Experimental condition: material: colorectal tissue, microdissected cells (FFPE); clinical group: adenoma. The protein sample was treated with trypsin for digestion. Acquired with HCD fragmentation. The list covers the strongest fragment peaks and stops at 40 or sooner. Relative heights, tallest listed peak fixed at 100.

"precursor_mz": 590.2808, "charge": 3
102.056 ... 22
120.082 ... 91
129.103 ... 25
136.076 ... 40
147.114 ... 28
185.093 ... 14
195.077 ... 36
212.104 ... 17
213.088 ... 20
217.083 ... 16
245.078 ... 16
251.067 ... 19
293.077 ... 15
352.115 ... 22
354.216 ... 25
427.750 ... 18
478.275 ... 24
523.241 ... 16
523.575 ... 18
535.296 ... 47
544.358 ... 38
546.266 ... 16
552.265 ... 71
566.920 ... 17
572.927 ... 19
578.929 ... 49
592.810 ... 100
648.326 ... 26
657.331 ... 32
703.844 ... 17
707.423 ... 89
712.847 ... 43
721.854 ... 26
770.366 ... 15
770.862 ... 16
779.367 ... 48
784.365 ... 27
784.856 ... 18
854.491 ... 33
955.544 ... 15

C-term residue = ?
K, lysine.

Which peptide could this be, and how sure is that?
NPDEEDNTFYQRLK (prob. 0.99)

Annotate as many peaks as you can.
ion	m/z
Imm-E	102.056
Imm-F	120.082
y1-18	129.103
Imm-Y	136.076
y1	147.114
PD-28 internal	185.093
b2-17	195.077
b2	212.104
PD internal	213.088
DE-28 internal	217.083
DE internal	245.078
y5(2+)	354.216
y6(2+)	427.750
y7(2+)	478.275
y8(2+)	535.296
y4	544.358
y13(3+)	552.265
y9(2+)	592.810
y10-18(2+)	648.326
y10(2+)	657.331
y5	707.423
y11-18(2+)	712.847
y11(2+)	721.854
y12-18(2+)	770.366
y12-18(2+)+i	770.862
y12(2+)	779.367
y6	854.491
y7	955.544